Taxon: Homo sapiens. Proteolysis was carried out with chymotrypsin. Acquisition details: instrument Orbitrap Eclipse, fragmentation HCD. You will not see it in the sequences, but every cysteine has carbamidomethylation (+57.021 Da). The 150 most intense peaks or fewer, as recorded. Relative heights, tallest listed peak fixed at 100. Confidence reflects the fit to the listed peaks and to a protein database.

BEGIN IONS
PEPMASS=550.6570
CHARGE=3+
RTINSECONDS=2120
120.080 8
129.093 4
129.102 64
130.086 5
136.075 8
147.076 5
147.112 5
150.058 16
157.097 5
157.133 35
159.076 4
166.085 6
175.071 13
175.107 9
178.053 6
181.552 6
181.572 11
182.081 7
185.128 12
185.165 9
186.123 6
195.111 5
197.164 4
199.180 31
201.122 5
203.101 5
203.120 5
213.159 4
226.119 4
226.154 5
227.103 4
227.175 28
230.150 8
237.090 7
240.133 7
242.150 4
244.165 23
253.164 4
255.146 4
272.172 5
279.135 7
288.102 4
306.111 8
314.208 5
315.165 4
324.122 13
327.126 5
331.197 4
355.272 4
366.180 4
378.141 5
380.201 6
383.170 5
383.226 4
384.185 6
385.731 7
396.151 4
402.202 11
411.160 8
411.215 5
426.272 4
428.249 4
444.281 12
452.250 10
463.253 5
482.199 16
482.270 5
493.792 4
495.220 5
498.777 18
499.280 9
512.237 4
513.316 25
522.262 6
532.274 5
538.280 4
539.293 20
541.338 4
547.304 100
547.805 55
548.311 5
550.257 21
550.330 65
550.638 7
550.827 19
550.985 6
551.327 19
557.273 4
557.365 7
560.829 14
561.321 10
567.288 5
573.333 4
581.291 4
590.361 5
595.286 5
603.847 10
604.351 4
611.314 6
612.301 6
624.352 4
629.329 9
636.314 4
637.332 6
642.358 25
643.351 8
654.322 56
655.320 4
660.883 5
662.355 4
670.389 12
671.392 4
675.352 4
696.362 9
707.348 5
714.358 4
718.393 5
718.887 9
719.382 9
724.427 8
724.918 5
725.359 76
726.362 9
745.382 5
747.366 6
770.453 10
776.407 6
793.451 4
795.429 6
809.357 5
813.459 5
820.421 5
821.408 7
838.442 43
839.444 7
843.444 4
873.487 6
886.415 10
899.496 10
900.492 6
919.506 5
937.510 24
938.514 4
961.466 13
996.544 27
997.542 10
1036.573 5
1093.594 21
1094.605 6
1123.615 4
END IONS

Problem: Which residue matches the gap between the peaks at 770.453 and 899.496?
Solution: Peak-to-peak difference 129.043; matches glutamate (E), residue mass 129.043.

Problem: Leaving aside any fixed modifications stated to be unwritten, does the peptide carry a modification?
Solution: No reportable modification.

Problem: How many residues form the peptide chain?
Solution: Number of residues: 15.

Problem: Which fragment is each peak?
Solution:
m/z 272.172: y2 +PR
m/z 513.316: y5 +GAL
m/z 642.358: y6 +E
m/z 770.453: y7 +K
m/z 385.731: y7^2
m/z 899.496: y8 +E
m/z 996.544: y9 +P
m/z 498.777: y9^2
m/z 1093.594: y10 +P
m/z 547.304: y10^2
m/z 603.847: y11^2 +L
m/z 724.427: y13^2 +KI
m/z 203.101: b2 +TT
m/z 331.197: b3 +K
m/z 444.281: b4 +I
m/z 557.365: b5 +L
m/z 255.146: y2-17
m/z 624.352: y6-18
m/z 157.097: b3-18^2
m/z 426.272: b4-18
m/z 175.107: a2
m/z 242.150: internal GAL
m/z 315.165: internal KEG
m/z 355.272: internal KIL
m/z 452.250: internal PPEK
m/z 581.291: internal PPEKE
m/z 612.301: internal PEKEGA
m/z 499.280: y9^2 iso1
m/z 547.805: y10^2 iso1
m/z 548.311: y10^2 iso2
m/z 604.351: y11^2 iso1
m/z 900.492: y8 iso1
m/z 997.542: y9 iso1
m/z 1094.605: y10 iso1

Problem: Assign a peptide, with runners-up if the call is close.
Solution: TTKILPPEKEGALPR
Match confidence: 99%
Lower-ranked matches: none close